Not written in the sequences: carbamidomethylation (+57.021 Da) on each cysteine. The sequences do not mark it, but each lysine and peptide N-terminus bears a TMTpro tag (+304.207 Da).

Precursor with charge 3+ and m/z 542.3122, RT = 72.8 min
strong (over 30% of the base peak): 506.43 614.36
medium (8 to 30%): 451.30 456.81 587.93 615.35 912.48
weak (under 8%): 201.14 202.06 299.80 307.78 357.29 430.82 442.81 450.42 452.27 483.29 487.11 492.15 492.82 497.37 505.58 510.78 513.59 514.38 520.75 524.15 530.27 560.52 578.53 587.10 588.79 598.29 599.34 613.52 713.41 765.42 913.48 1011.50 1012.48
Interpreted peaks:
451.30	y1
614.36	y2
307.78	y2++
713.41	y3
357.29	y3++
765.42	b4
912.48	b5
456.81	b5++
1011.50	b6
506.43	b6++
587.93	b7++
497.37	b6-H2O++
452.27	y1 M+1
615.35	y2 M+1
913.48	b5 M+1
1012.48	b6 M+1
Candidate sequences: {"TFPDFVYK": "95%"}
Modifications: only the fixed ones
Precursor mass error: -0.6 ppm
Share of listed intensity explained: 83%
Backbone bonds with an ion: 4 of 7
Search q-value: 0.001
Protein match: Dihydropyrimidinase-related protein 4 (DPYSL4, O14531)
Location: 473-480
Species: Homo sapiens
Precursor neutral mass: 1623.915 Da

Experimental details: Sample organism: Homo sapiens. Conditions of this sample: material: retina (macular punch inferior to fovea); mixed in multiplex: post-mortem interval 12 h and 18 h, 7 donors; fraction: high pH fraction 31% acetonitrile. Protease for the digest: trypsin. The measurements used Orbitrap Eclipse as the mass spectrometer and CID for fragmentation. The fragment scans are low resolution (about ±0.5 m/z).